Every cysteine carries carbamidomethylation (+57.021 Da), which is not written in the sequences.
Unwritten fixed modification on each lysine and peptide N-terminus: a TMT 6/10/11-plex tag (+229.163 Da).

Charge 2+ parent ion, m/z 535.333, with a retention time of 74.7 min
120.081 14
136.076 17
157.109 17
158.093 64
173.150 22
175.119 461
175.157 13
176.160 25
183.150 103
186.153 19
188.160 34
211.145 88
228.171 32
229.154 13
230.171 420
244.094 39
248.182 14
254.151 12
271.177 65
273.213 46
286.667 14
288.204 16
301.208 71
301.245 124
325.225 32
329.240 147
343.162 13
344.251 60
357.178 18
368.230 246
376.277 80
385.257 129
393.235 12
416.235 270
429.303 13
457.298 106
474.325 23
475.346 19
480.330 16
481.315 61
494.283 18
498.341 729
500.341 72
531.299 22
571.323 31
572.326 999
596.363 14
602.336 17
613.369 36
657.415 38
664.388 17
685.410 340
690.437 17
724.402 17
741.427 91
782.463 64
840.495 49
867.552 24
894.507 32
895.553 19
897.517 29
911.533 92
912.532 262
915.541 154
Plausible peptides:
1. VQDLPLR, probability 99%
Formula: C45[13C]4H85N12[15N]O13; Calculated monoisotopic mass: 1068.6494 Da; Cleavages seen: 6 of 6; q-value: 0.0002; Species: Mus musculus; Observed mass: 1068.651 Da; Stretches of unproven order: none
Labelled peaks:
120.081 14 n/a
136.076 17 n/a
157.109 17 y1-H2O
158.093 64 y1-NH3
173.150 22 n/a
175.119 461 y1
175.157 13 n/a
176.160 25 n/a
183.150 103 internal LP-CO
186.153 19 n/a
188.160 34 n/a
211.145 88 internal LP
228.171 32 n/a
229.154 13 n/a
230.171 420 cleaved tag
244.094 39 internal QD
248.182 14 n/a
254.151 12 n/a
271.177 65 y2-NH3
273.213 46 n/a
286.667 14 n/a
288.204 16 y2
301.208 71 n/a
301.245 124 a1
325.225 32 n/a
329.240 147 b1
343.162 13 n/a
344.251 60 n/a
357.178 18 internal QDL
368.230 246 y3-NH3
376.277 80 n/a
385.257 129 y3
393.235 12 n/a
416.235 270 n/a
429.303 13 a2
457.298 106 b2
474.325 23 n/a
475.346 19 n/a
480.330 16 y4-H2O
481.315 61 y4-NH3
494.283 18 n/a
498.341 729 y4
500.341 72 n/a
531.299 22 n/a
571.323 31 n/a
572.326 999 b3
596.363 14 n/a
602.336 17 n/a
613.369 36 y5
657.415 38 a4
664.388 17 n/a
685.410 340 b4
690.437 17 n/a
724.402 17 y6-NH3
741.427 91 y6
782.463 64 b5
840.495 49 n/a
867.552 24 a6
894.507 32 n/a
895.553 19 b6
897.517 29 n/a
911.533 92 n/a
912.532 262 n/a
915.541 154 n/a

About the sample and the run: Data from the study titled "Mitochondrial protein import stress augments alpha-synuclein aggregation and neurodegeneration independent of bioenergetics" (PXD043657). Material from Mus musculus was analysed. The sample: material: spinal cord, Triton X-100 insoluble fraction; extract: 0.5% Triton X-100 insoluble fraction. Enzymatic digestion was performed using trypsin. The instrument was Orbitrap Fusion Lumos.